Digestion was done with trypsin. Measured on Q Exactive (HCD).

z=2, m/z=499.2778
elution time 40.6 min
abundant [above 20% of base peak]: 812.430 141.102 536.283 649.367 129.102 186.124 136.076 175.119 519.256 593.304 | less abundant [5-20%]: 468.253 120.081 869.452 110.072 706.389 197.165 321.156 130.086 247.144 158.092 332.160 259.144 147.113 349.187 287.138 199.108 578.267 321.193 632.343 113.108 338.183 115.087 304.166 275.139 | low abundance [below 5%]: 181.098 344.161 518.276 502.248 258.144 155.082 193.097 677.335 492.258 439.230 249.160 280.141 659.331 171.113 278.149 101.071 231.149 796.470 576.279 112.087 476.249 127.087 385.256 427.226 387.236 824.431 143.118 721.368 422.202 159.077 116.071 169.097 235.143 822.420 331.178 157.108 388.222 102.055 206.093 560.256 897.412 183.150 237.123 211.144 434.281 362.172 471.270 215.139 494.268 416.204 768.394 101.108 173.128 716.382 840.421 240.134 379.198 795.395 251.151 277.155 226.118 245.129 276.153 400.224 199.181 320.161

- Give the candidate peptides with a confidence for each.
  * (cam)-KYLPTYR (85%)

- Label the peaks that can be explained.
  101.108 = Imm-K | 112.087 = Imm-R-17 | 136.076 = Imm-Y | 157.108 = y1-18 | 158.092 = y1-17 | 171.113 = int. PT-28 | 175.119 = y1 | 181.098 = int. PT-18 | 183.150 = int. LP-28 | 186.124 = b1 | 199.108 = int. PT | 211.144 = int. LP | 249.160 = int. YL-28 | 277.155 = int. YL | 321.156 = y2-17 | 321.193 = a2 | 331.178 = b2-18 | 332.160 = b2-17 | 338.183 = y2 | 344.161 = int. PTY-18 | 349.187 = b2 | 362.172 = int. PTY | 422.202 = y3-17 | 439.230 = y3 | 518.276 = y4-18 | 519.256 = y4-17 | 536.283 = y4 | 632.343 = y5-17 | 649.367 = y5 | 812.430 = y6

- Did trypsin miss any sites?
  1: after K1.

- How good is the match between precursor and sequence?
  Compared with the calculated m/z (499.2769), the error amounts to +1.8 ppm.